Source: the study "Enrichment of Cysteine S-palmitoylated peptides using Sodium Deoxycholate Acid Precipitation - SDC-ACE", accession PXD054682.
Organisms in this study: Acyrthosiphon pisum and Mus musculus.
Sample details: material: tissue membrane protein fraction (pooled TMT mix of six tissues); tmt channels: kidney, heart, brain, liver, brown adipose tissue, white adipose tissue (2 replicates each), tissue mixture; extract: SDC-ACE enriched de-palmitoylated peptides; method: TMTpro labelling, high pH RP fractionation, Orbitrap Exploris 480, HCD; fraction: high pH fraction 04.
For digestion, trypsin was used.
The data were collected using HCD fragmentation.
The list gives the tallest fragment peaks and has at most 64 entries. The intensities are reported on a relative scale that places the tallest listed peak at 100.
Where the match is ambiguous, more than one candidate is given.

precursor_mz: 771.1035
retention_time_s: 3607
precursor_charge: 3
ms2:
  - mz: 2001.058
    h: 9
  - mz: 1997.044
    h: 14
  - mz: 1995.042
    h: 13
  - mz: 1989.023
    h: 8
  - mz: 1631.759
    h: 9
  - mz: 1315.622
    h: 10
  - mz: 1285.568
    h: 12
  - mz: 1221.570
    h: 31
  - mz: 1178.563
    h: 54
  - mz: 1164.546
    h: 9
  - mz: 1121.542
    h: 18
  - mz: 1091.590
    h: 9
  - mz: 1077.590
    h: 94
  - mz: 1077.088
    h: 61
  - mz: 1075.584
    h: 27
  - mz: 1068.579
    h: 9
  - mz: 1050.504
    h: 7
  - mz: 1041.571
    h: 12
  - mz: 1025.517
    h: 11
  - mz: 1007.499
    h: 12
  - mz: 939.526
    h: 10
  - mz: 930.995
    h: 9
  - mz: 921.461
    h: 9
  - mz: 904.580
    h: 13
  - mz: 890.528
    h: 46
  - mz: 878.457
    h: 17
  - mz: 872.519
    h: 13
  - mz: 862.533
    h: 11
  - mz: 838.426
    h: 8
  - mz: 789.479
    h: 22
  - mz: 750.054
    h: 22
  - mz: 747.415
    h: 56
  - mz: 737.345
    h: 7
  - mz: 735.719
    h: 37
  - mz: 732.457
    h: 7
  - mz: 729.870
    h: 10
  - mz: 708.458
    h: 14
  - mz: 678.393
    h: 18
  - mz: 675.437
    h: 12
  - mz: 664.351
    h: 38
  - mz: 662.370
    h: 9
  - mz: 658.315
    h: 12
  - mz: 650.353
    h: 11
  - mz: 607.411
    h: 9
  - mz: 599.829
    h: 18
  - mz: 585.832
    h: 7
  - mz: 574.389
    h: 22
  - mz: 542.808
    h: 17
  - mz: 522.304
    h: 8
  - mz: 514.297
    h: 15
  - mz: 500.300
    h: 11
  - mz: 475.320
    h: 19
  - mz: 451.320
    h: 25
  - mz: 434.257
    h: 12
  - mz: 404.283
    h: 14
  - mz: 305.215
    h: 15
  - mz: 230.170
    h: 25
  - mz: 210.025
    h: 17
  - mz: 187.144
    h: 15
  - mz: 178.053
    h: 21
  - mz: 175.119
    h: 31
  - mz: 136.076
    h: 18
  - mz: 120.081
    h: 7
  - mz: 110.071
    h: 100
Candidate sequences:
#1 [+304.2071]-EVETSLQRC[+57.0215]PVTGVK[+304.2071]: 90%
Backbone bonds with an ion: 7 of 14
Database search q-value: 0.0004
From protein: Utrophin (Utrn, E9Q6R7)
Residues: 1078-1092
Species: Mus musculus
Measured neutral mass: 2310.289 Da
Fragment matches:
| m/z | ion |
|---|---|
| 451.320 | y1 |
| 607.411 | y3 |
| 708.458 | y4 |
| 904.580 | y6 |
| 939.526 | y14(2+) |
| 434.257 | b1 |
| 662.370 | b3 |
| 1091.590 | b7 |
| 930.995 | b14(2+) |
| 305.215 | whole tag |
Probable second peptide in the scan: [+304.2071]-VAVTGGTHGNEM[+15.9949]C[+57.0215]GVYLAR, 3+, precursor 771.39. Ions: y1 175.119, b2 475.320, y4 522.304, b3 574.389, b4 675.437, y6 678.393, b5 732.457, b6 789.479, y7 838.426, b7 890.528, y11 1285.568